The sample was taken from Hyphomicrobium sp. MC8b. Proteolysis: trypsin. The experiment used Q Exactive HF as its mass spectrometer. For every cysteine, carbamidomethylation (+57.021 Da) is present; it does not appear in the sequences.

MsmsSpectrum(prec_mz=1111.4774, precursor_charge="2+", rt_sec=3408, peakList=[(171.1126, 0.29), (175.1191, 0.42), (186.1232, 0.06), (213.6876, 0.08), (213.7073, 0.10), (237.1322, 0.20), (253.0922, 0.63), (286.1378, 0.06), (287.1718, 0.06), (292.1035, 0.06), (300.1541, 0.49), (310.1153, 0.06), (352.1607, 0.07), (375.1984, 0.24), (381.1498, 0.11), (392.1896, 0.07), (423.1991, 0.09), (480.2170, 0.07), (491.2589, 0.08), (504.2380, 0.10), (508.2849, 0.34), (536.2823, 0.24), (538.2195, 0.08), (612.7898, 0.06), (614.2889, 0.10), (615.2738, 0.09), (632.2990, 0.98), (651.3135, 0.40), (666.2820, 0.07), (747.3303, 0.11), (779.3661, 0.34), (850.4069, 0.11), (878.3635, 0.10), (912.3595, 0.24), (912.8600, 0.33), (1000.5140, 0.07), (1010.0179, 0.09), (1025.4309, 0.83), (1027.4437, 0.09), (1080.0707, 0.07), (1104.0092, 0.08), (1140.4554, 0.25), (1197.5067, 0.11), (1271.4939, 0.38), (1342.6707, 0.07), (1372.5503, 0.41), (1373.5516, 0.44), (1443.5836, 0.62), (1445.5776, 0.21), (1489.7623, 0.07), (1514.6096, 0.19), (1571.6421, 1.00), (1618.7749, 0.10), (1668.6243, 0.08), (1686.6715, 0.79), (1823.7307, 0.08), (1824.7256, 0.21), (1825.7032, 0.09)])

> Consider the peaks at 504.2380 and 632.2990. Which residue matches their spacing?
Between the peaks lies a gap of 128.0610, matching glutamine (Q), for which the residue mass is 128.0586.

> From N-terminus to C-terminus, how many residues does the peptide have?
20 amino acid residues.

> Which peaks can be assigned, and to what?
175.1191 (y1 +R) | 375.1984 (y3 +AE) | 504.2380 (y4 +E) | 632.2990 (y5 +Q) | 747.3303 (y6 +D) | 878.3635 (y7 +M) | 1025.4309 (y8 +F) | 1140.4554 (y9 +D) | 1271.4939 (y10 +M) | 1372.5503 (y11 +T) | 1443.5836 (y12 +A) | 1514.6096 (y13 +A) | 1571.6421 (y14 +G) | 1686.6715 (y15 +D) | 1823.7307 (y16 +H) | 912.3595 (y16²⁺) | 171.1126 (b2 +IG) | 300.1541 (b3 +E) | 536.2823 (b5 +VH) | 651.3135 (b6 +D) | 779.3661 (b8 +GA) | 850.4069 (b9 +A) | 1197.5067 (b12 +TMD) | 614.2889 (y5-H2O) | 615.2738 (y5-NH3) | 508.2849 (a5) | 237.1322 (internal-VH) | 253.0922 (internal-HD) | 286.1378 (internal-GEV) | 310.1153 (internal-HDG) | 352.1607 (internal-VHD) | 381.1498 (internal-HDGA) | 423.1991 (internal-GEVH) | 912.8600 (y16²⁺ 13C) | 1373.5516 (y11 13C)

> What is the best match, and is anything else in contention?
IGEVHDGAATMDFMDQEAER (confidence 0.99)

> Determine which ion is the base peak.
You are looking at y14 at m/z 1571.6421, which corresponds to the last 14 residues (GAATMDFMDQEAER), charge 1+.

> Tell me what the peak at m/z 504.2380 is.
For m/z 504.2380, the assignment is y4: the last 4 residues (EAER), charge 1+.

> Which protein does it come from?
Elongation factor G (fusA, A0A1I7NCV8, Hyphomicrobium facile), residues 40 to 59 (other genes whose proteins hold it: 1).

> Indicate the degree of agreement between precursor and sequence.
By calculation the m/z is 1111.4781, which means an error of -0.6 ppm.